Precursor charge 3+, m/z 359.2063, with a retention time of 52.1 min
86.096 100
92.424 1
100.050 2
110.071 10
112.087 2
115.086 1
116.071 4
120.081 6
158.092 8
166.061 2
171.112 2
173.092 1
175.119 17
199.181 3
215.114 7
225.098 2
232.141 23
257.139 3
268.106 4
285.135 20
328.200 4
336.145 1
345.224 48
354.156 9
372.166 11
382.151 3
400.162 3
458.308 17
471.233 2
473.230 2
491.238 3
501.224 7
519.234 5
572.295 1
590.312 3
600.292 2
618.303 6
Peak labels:
- 175.119: y1
- 232.141: y2
- 345.224: y3
- 458.308: y4
- 285.135: b2
- 372.166: b3
- 519.234: b4
- 618.303: b5
- 158.092: y1-NH3
- 215.114: y2-NH3
- 328.200: y3-NH3
- 354.156: b3-H2O
- 501.224: b4-H2O
- 600.292: b5-H2O
- 257.139: a2
- 491.238: a4
- 590.312: a5
- 171.112: int LG
- 225.098: int HS
- 471.233: int HSFV
- 86.096: imm L/I
- 110.071: imm H
- 112.087: imm R-NH3
- 120.081: imm F
Proposed sequence: FHSFVILGR (0.99)
Modified residues: none
Formula: C52H78N14O11
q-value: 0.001
Source protein: Aspartate ammonia-lyase (aspA, P56149)
Residues: 368-376
Species: Helicobacter pylori
Specificity: one end was not made by the enzyme
Order not fixed by the main ion series: F1-H2

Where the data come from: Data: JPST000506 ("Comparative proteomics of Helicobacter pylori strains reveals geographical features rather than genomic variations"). The sample: organism: Helicobacter pylori. Proteolysis: trypsin.